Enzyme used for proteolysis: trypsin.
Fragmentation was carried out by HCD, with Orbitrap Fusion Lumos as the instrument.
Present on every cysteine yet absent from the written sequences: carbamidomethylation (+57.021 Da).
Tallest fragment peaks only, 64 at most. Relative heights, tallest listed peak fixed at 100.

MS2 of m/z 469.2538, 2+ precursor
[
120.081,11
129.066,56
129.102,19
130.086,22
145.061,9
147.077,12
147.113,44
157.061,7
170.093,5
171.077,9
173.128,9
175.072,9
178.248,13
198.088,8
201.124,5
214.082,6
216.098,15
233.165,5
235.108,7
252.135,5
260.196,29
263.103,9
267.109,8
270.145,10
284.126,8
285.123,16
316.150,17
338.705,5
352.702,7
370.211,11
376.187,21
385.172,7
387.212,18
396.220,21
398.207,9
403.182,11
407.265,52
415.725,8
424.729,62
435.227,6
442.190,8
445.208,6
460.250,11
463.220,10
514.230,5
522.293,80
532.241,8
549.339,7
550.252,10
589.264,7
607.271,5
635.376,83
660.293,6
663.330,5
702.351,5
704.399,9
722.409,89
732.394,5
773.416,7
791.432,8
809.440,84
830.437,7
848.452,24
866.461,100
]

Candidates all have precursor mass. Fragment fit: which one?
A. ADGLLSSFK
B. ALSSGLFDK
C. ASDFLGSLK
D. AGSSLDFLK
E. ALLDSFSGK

D, peptide AGSSLDFLK.

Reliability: firm, 99%
Interpreted peaks:
120.081 → immonium F
129.066 → b2
129.102 → y1-H2O
130.086 → y1-NH3
145.061 → internal GS
147.077 → internal SS-CO
147.113 → y1
157.061 → internal SS-H2O
173.128 → internal SL-CO
175.072 → internal SS
198.088 → b3-H2O
201.124 → internal SL
216.098 → b3
235.108 → internal DF-CO
260.196 → y2
263.103 → internal DF
316.150 → internal SLD
352.702 → y6-H2O^2+
376.187 → internal LDF
396.220 → y7-H2O^2+
398.207 → b5-H2O
403.182 → internal SSLD
407.265 → y3
424.729 → y8-H2O^2+
460.250 → p-H2O^2+
463.220 → internal SLDF
522.293 → y4
635.376 → y5
660.293 → b7-H2O
704.399 → y6-H2O
722.409 → y6
791.432 → y7-H2O
809.440 → y7
848.452 → y8-H2O
866.461 → y8